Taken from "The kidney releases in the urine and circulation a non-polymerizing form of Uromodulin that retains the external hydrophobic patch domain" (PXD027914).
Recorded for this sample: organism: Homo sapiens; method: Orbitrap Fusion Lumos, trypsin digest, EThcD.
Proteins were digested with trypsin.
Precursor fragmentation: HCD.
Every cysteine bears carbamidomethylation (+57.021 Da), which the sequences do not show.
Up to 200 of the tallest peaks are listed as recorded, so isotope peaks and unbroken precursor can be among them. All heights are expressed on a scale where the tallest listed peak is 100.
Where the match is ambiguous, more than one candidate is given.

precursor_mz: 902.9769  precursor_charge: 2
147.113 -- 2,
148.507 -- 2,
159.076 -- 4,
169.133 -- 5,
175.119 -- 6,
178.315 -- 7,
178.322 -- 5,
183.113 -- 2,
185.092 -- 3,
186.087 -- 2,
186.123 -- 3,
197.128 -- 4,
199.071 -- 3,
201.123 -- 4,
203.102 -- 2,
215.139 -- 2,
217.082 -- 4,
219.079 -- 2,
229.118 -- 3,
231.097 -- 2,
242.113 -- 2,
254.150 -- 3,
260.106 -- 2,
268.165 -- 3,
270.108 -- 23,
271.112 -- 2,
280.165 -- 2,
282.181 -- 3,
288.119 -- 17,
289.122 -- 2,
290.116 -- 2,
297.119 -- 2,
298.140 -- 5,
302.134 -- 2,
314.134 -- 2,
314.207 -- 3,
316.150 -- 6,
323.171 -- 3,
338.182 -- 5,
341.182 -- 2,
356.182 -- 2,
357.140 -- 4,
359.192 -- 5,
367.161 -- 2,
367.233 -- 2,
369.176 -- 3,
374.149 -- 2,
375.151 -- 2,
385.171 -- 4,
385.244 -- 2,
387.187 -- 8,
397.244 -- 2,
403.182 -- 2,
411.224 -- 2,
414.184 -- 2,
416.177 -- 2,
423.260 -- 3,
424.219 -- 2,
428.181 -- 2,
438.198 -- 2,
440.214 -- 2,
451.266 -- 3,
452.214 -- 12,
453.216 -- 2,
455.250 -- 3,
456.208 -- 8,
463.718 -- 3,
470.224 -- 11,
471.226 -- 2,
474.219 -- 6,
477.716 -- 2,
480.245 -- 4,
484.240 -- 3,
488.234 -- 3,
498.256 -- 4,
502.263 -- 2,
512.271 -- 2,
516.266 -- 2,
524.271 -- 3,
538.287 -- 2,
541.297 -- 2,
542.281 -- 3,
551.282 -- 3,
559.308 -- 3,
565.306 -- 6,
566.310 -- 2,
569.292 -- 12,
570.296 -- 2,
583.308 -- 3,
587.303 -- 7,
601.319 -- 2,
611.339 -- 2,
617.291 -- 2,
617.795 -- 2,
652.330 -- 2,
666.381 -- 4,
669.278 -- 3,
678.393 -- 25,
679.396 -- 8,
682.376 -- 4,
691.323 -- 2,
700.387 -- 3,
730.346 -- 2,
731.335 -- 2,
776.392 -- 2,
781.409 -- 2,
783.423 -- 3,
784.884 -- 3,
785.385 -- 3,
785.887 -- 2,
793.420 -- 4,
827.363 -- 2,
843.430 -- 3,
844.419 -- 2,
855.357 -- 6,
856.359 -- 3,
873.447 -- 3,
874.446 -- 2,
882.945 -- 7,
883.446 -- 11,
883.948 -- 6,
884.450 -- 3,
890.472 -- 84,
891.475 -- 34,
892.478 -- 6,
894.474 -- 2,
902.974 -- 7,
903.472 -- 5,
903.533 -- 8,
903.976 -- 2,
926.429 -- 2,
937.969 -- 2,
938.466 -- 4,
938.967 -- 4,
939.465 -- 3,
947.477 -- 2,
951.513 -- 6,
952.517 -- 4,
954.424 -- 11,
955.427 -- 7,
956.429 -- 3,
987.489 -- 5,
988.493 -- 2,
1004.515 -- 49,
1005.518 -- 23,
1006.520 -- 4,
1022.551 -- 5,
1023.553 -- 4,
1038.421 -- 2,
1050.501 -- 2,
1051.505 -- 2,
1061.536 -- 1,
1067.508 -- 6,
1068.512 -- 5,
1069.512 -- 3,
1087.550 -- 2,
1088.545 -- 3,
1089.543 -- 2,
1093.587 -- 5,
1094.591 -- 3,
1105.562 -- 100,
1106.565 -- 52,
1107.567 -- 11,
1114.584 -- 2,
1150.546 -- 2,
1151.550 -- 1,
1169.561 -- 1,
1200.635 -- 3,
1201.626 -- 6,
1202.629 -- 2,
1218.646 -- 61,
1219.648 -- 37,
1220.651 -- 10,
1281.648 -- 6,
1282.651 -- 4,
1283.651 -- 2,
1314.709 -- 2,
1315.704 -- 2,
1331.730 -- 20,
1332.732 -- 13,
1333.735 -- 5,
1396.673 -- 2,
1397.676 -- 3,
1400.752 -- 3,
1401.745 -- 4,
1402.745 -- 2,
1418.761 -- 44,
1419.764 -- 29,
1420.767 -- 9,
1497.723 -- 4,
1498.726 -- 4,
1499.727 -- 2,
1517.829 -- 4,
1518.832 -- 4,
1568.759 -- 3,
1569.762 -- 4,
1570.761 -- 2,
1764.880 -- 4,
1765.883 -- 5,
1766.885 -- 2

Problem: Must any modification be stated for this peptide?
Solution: Modifications to report: none.

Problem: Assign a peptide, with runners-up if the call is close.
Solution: ASEVSLLTNPDLNLYR
Match probability: 0.99

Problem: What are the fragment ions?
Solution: 175.119 y1, 338.182 y2, 451.266 y3, 565.306 y4, 678.393 y5, 793.420 y6, 890.472 y7, 1004.515 y8, 1105.562 y9, 1218.646 y10, 1331.730 y11, 1418.761 y12, 1517.829 y13, 159.076 b2, 288.119 b3, 387.187 b4, 474.219 b5, 587.303 b6, 700.387 b7, 776.392 y6-NH3, 873.447 y7-NH3, 987.489 y8-NH3, 1087.550 y9-H2O, 1088.545 y9-NH3, 1200.635 y10-H2O, 1201.626 y10-NH3, 601.319 y10-NH3^2+, 1314.709 y11-NH3, 1400.752 y12-H2O, 1401.745 y12-NH3, 270.108 b3-H2O, 369.176 b4-H2O, 456.208 b5-H2O, 569.292 b6-H2O, 682.376 b7-H2O, 783.423 b8-H2O, 359.192 a4, 559.308 a6, 902.974 prec^2+, 183.113 int. SL-H2O, 197.128 int. LT-H2O, 199.071 int. SE-H2O, 201.123 int. SL, 215.139 int. LT, 217.082 int. SE, 229.118 int. EV, 298.140 int. SEV-H2O, 314.207 int. SLL, 316.150 int. SEV, 403.182 int. SEVS, 440.214 int. NPDL, 271.112 b3-H2O isotope, 289.122 b3 isotope, 566.310 y4 isotope, 570.296 b6-H2O isotope, 679.396 y5 isotope, 874.446 y7-NH3 isotope, 891.475 y7 isotope, 892.478 y7 2nd isotope, 903.472 prec^2+ isotope, 903.976 prec^2+ 2nd isotope, 988.493 y8-NH3 isotope, 1005.518 y8 isotope, 1006.520 y8 2nd isotope, 1089.543 y9-NH3 isotope, 1106.565 y9 isotope, 1107.567 y9 2nd isotope, 1202.629 y10-NH3 isotope, 1219.648 y10 isotope, 1220.651 y10 2nd isotope, 1315.704 y11-NH3 isotope, 1332.732 y11 isotope, 1333.735 y11 2nd isotope, 1402.745 y12-NH3 isotope, 1419.764 y12 isotope, 1420.767 y12 2nd isotope, 1518.832 y13 isotope

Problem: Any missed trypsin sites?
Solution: No site was missed.

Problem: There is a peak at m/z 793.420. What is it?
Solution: That peak, m/z 793.420, is y6: the last 6 residues (DLNLYR), charge 1+.

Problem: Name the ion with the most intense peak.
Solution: m/z 1105.562 is assigned as y9, that is, the last 9 residues (TNPDLNLYR), charge 1+.

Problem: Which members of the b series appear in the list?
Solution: b2, b3, b4, b5, b6 and b7.